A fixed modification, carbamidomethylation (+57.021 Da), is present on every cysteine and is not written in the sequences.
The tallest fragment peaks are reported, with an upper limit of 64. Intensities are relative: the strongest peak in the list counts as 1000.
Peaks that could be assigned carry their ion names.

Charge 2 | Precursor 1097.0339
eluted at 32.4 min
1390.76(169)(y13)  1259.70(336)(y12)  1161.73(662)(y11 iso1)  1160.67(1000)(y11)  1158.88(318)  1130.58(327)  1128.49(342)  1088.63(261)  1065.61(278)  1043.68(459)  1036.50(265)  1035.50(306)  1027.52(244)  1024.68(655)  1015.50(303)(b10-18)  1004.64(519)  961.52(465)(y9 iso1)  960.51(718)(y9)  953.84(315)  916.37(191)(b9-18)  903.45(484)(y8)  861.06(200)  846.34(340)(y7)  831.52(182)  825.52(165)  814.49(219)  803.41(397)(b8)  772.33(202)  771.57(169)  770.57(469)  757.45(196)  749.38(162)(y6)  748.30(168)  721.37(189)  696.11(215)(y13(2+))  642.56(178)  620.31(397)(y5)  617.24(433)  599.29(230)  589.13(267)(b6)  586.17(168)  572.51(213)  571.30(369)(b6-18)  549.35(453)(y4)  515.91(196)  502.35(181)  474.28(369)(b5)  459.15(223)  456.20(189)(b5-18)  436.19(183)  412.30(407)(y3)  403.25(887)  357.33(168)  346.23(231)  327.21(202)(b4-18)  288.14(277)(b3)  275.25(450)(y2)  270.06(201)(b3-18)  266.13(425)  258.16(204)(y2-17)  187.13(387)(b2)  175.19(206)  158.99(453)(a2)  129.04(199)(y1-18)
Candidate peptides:
1) SVTGEDVDMVSLGGPEAHHKK	0.99
Error: +0.0 ppm
Matched intensity: 50%
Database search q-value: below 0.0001
Protein's organism: Mycolicibacterium smegmatis
Observed mass: 2192.053 Da

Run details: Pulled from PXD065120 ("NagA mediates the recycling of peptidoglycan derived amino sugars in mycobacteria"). The sample was taken from Mycolicibacterium smegmatis. Conditions of this sample: material: whole cells; medium: Middlebrook 7H9; time: mid-exponential phase (OD600 0.8); genotype: nagA deletion mutant. The enzyme used for digestion was trypsin. Recorded on Orbitrap Fusion. MS2 resolution: low (0.5 m/z tolerance).